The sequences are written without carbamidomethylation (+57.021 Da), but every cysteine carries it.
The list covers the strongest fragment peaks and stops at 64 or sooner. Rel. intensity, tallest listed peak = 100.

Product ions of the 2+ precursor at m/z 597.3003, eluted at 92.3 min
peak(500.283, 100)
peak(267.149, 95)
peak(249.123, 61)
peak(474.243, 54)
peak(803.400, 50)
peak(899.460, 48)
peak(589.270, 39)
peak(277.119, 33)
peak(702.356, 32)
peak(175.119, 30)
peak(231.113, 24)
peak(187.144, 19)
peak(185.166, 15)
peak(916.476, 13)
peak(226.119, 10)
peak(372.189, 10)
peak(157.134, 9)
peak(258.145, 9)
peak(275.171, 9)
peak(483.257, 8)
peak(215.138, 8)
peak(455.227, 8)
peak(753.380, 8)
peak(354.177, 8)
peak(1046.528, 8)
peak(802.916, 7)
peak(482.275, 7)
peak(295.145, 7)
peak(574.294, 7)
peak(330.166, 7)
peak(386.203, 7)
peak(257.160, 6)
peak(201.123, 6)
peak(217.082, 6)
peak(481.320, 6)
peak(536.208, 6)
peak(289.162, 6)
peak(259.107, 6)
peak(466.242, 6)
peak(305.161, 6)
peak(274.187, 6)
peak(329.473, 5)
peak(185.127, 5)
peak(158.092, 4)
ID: FFGDNLPQQK
ID confidence: very likely
Formula: C55H80N14O16; Theoretical neutral mass: 1192.5877 Da; Error: -1.4 ppm; Protein match: AlgW protein (algW, Q9HVX1); Species: Pseudomonas aeruginosa; Order not fixed by the main ion series: G3-L6, P7-Q8, Q9-K10
Fragment assignments: y2 (275.17); y4 (500.28); y8 (899.46); y9 (1046.53); b2 (295.15); y2-H2O (257.16); y2-NH3 (258.15); y3-NH3 (386.20); y4-H2O (482.28); y4-NH3 (483.26); a2 (267.15); internal PQQ (354.18)
Another precursor seems to contribute: EFITIDGQNR (2+, m/z 596.80): y1 (175.12); b2 (277.12); y2 (289.16); y4 (474.24); y5 (589.27); y6 (702.36); y7 (803.40)

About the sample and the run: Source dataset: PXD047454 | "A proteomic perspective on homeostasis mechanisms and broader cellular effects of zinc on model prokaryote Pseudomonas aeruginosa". The origin of the sample is Pseudomonas aeruginosa PAO1. Sample details: material: cells; medium: M9 minimal medium; time: 16 h (mid-log phase). The proteins were cleaved with trypsin. MS/MS acquired on Q Exactive.